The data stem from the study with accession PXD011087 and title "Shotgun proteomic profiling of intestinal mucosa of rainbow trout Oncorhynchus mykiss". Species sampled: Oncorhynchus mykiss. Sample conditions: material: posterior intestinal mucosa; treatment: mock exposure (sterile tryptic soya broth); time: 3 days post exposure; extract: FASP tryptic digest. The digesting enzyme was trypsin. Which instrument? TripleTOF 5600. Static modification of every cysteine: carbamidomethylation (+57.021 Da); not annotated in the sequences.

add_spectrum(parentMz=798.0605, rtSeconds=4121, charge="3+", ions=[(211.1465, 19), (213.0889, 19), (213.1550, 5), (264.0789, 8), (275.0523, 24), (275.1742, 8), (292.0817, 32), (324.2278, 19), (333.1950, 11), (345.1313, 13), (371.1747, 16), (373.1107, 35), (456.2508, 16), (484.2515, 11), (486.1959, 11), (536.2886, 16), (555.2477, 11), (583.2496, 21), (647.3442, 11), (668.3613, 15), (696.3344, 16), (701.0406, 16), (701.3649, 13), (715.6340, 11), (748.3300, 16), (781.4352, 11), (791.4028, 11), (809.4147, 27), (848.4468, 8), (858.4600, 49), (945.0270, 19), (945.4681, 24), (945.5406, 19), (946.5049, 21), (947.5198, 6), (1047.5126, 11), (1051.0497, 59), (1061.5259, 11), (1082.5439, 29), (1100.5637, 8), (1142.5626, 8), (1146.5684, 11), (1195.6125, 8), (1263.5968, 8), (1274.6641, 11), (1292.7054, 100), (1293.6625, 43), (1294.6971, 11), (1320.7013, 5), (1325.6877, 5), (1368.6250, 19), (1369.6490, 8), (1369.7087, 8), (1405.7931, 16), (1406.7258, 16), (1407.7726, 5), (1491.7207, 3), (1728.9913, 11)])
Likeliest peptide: MCPDCPILLPLHSPEGLESVK
Certainty: high, 90%
Other contenders: none found
Theoretical neutral mass: 2391.1637 Da; Error: -1.7 ppm; Explained intensity: 39%; Backbone bonds with an ion: 8 of 20; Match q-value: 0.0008; Species: Oncorhynchus mykiss; Residues whose order the peaks leave open: M1-C2, P3-D4, P6-L8, H12-S13, P14-K21
Fragment ions:
m/z 1292.7054: y(12)+
m/z 1051.0497: y(19)++
m/z 858.4600: y(8)+
m/z 292.0817: b(2)+
m/z 1082.5439: y(10)+
m/z 945.0270: y(17)++
m/z 324.2278: internal-PIL
m/z 1405.7931: y(13)+
m/z 701.0406: y(19)+++
m/z 371.1747: internal-CPI
m/z 1274.6641: y(12)-H2O+
m/z 1728.9913: y(16)+
m/z 264.0789: a(2)+
m/z 1195.6125: y(11)+